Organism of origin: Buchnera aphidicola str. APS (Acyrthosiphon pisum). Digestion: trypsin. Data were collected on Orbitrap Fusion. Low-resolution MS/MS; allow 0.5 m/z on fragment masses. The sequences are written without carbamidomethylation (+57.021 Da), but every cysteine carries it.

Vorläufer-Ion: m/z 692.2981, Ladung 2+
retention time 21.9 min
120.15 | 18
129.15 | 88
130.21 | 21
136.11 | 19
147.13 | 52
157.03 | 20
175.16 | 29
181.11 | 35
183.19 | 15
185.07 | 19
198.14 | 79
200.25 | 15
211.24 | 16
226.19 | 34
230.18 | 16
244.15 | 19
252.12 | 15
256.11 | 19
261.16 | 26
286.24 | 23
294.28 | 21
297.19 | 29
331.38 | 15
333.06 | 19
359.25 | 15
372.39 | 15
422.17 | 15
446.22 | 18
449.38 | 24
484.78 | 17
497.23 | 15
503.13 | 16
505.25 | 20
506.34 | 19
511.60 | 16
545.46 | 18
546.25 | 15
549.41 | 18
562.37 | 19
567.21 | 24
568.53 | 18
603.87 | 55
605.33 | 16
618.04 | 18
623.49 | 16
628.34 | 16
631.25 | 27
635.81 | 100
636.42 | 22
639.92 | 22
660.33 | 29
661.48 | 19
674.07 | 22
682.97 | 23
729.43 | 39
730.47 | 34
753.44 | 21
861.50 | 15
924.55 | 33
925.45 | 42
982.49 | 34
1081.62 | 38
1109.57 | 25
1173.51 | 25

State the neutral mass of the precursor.
That works out to 1382.582 Da: (m/z − 1.00728) × 2.

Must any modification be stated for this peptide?
Yes. Present: oxidation on M6.

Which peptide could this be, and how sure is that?
LPGCSM[Oxidation]CLGMNK, 99%

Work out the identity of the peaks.
147.13 y1 | 261.16 y2 | 449.38 y4 | 562.37 y5 | 1173.51 y10 | 635.81 y11++ | 211.24 b2 | 129.15 y1-H2O | 244.15 y2-NH3 | 497.23 b5-H2O | 183.19 a2

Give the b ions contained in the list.
b2.

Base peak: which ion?
The peak at m/z 635.81 comes from y11++, that is, the last 11 residues (PGCSMCLGMNK), charge 2+.

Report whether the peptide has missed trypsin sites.
No site was missed.